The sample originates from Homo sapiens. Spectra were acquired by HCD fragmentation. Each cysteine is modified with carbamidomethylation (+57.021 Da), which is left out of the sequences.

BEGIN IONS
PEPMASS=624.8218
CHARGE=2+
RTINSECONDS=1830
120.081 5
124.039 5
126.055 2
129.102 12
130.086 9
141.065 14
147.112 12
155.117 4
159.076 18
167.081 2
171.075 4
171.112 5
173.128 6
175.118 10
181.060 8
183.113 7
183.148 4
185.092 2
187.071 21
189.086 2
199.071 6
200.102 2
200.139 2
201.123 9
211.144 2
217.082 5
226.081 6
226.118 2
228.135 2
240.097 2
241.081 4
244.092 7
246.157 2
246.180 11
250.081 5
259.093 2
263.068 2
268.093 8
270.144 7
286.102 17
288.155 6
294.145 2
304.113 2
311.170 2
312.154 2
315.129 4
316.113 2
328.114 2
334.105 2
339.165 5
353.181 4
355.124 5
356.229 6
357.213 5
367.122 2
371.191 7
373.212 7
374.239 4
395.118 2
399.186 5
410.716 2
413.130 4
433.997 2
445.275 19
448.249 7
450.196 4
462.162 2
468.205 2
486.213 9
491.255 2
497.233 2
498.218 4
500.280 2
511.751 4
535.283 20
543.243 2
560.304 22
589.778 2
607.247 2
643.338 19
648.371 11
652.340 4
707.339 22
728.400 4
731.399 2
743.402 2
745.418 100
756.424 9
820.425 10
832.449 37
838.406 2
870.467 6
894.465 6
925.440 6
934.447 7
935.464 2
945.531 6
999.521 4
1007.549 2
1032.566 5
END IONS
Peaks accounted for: 175.118 = y1 +R; 246.157 = y2 +A; 448.249 = y4 +TT; 535.283 = y5 +S; 648.371 = y6 +L; 745.418 = y7 +P; 373.212 = y7²⁺; 832.449 = y8 +S; 945.531 = y9 +L; 1032.566 = y10 +S; 560.304 = y11²⁺ +S; 217.082 = b2 +ES; 304.113 = b3 +S; 728.400 = y7-NH3; 199.071 = b2-H2O; 286.102 = b3-H2O; 399.186 = b4-H2O; 486.213 = b5-H2O; 189.086 = a2; 270.144 = internal SSL-H2O; 288.155 = internal SSL
Best hit: ESSLSPLSTTAR
Reliability: 0.99
Also possible: nothing close
Formula: C51H89N15O21 | Error: -5.4 ppm | Bonds covered: 10 of 11 | From protein: BBSome complex member BBS1 (BBS1, Q8NFJ9) | Location: 472-483 | Precursor neutral mass: 1247.629 Da | Stretches of unproven order: none